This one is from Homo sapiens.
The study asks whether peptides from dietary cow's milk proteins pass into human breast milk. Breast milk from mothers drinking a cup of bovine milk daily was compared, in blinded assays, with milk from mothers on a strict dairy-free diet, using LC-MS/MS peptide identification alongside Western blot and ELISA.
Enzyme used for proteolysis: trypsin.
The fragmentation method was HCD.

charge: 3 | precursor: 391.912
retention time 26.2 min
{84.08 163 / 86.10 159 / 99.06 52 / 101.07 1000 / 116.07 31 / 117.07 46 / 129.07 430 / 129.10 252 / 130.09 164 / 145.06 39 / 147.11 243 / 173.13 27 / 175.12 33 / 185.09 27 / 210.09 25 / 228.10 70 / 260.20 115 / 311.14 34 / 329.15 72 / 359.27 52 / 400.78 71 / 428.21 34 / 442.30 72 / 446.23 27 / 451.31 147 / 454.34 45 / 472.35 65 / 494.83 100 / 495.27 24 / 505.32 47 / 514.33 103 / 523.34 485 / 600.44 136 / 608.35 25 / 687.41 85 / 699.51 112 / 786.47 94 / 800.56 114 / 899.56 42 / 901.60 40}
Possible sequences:
1. GAGSTTVKIVLK | 0.99
Source protein: Chordin-like protein 2 (CHRDL2, Q6WN34)
Explained peaks:
immonium K-17: 84.08
immonium L/I: 86.10
a2: 101.07
GS-28 internal: 117.07
b2: 129.07
y1-18: 129.10
y1-17: 130.09
GS internal: 145.06
y1: 147.11
y2: 260.20
y3: 359.27
y7^2: 400.78
y8-18^2: 442.30
y8^2: 451.31
y4-18: 454.34
y4: 472.35
y9^2: 494.83
y10-18^2: 514.33
y10^2: 523.34
y5: 600.44
y6: 699.51
y7: 800.56
y8: 901.60